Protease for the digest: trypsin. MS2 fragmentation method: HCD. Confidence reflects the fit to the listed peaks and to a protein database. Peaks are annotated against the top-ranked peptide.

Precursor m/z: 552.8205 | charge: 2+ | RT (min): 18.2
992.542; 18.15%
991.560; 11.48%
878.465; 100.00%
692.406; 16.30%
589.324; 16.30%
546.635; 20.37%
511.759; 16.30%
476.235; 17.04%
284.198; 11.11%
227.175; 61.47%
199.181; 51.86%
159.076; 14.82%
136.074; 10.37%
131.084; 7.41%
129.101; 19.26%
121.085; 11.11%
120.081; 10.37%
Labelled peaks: 692.406 (y6); 878.465 (y8); 991.560 (y9); 227.175 (b2); 284.198 (b3); 199.181 (a2); 120.081 (imm. F)
Best match: ILGEELGFVK, probability 90%
Calculated mass: 1103.6227 Da; Mass error: +3.4 ppm; Backbone bonds with an ion: 4 of 9; Measured neutral mass: 1103.626 Da